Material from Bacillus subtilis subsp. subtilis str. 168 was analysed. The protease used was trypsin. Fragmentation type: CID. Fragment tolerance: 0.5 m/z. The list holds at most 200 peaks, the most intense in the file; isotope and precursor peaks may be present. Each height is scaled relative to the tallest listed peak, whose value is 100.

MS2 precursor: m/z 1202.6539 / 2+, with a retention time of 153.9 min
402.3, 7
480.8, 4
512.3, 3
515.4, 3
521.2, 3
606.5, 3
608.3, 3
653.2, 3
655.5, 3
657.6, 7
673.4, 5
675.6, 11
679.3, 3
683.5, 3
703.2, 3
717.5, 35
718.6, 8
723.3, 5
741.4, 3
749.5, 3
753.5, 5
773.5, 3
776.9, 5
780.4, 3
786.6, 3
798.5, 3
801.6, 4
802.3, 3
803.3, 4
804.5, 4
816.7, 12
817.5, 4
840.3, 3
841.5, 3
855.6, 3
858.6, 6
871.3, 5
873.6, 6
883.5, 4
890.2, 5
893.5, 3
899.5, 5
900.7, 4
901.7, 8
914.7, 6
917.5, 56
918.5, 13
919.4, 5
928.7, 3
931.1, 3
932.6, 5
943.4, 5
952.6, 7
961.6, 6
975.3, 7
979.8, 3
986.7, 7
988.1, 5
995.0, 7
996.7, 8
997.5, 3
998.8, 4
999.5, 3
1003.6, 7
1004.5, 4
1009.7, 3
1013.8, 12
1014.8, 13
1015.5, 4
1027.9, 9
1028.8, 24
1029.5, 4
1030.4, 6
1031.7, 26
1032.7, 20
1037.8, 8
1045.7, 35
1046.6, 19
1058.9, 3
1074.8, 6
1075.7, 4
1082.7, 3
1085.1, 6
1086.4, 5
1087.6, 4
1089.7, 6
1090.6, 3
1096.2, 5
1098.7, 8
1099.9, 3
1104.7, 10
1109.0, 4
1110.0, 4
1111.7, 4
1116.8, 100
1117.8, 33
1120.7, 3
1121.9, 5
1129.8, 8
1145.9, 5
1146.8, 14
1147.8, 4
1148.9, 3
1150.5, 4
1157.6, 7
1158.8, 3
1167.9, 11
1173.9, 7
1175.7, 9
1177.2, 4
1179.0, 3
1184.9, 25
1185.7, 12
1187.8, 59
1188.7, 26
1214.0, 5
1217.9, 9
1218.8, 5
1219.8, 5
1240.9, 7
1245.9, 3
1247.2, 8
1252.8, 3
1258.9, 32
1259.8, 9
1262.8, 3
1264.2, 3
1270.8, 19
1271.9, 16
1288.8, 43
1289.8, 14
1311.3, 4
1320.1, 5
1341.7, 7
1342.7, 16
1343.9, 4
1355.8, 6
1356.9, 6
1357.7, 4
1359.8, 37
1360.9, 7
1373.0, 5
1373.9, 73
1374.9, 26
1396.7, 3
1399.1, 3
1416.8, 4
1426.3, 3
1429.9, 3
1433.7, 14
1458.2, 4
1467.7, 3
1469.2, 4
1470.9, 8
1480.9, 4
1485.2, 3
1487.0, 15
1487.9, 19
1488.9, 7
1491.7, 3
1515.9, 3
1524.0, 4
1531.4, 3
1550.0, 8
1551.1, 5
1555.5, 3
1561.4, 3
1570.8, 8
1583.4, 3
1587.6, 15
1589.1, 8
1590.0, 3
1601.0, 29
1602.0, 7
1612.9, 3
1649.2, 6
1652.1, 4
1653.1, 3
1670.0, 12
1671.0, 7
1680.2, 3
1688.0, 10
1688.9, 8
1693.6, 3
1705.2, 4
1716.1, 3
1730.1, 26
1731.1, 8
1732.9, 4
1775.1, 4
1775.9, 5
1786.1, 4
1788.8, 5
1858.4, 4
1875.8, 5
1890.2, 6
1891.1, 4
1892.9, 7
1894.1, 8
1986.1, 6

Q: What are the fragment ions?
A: 402.3 = y4, 515.4 = y5 +I, 717.5 = y7 +SD, 816.7 = y8 +V, 917.5 = y9 +T, 1045.7 = y10 +Q, 1116.8 = y11 +A, 1187.8 = y12 +A, 1258.9 = y13 +A, 1373.9 = y14 +D, 1487.0 = y15 +I, 1601.0 = y16 +N, 1730.1 = y17 +E, 675.6 = b6, 804.5 = b7 +E, 1031.7 = b9 +NI, 1146.8 = b10 +D, 1217.9 = b11 +A, 1288.8 = b12 +A, 1359.8 = b13 +A, 1487.9 = b14 +Q, 1589.1 = b15 +T, 1688.0 = b16 +V, 1775.1 = b17 +S, 1028.8 = y10-NH3, 1098.7 = y11-H2O, 1355.8 = y14-H2O, 657.6 = b6-H2O, 786.6 = b7-H2O, 901.7 = b8-NH3, 1013.8 = b9-H2O, 1014.8 = b9-NH3, 1270.8 = b12-H2O, 1470.9 = b14-NH3, 1670.0 = b16-H2O, 718.6 = y7 M+1, 817.5 = y8 M+1, 1032.7 = b9 M+1, 1046.6 = y10 M+1, 1099.9 = y11-H2O M+1, 1117.8 = y11 M+1, 1147.8 = b10 M+1, 1188.7 = y12 M+1, 1218.8 = b11 M+1, 1259.8 = y13 M+1, 1271.9 = b12-H2O M+1, 1289.8 = b12 M+1, 1356.9 = y14-H2O M+1, 1360.9 = b13 M+1, 1374.9 = y14 M+1, 1488.9 = b14 M+1, 1590.0 = b15 M+1, 1602.0 = y16 M+1, 1688.9 = b16 M+1, 1731.1 = y17 M+1

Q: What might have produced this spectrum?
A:
* TLLALYENIDAAAQTVSDIIAAK: secure